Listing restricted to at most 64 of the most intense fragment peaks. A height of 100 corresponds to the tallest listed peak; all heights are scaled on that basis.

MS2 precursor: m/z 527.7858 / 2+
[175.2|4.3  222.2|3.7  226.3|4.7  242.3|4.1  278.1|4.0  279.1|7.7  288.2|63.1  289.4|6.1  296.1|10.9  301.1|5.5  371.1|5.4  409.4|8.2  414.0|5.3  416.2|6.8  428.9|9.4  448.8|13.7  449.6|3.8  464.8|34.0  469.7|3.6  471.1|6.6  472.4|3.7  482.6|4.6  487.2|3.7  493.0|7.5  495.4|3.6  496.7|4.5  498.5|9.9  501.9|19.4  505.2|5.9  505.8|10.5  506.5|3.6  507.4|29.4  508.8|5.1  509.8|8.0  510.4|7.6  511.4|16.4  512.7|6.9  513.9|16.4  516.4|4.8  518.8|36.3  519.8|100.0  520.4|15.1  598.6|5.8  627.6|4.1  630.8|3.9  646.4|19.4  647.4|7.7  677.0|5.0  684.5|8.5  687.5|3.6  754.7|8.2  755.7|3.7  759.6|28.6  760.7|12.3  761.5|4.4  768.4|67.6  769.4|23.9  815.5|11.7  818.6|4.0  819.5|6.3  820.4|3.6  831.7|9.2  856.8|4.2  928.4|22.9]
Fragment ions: 175.2 y1 +R, 416.2 y3 +LQ, 646.4 y5 +TE, 759.6 y6 +L, 448.8 y7 2+ +H, 296.1 b2 +[Carbamidomethyl]-TH, 409.4 b3 +L, 510.4 b4 +T, 278.1 b2-H2O, 518.8 parent-H2O 2+, 647.4 y5 13C, 760.7 y6 13C
Candidate sequences:
- [Carbamidomethyl]-THLTELQR	40%

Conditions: Species of origin: Mus musculus. Enzyme used for proteolysis: trypsin. The fragmentation method was CID, and the measurements were made on LTQ Orbitrap Elite. The fragment scans are low resolution (about ±0.5 m/z).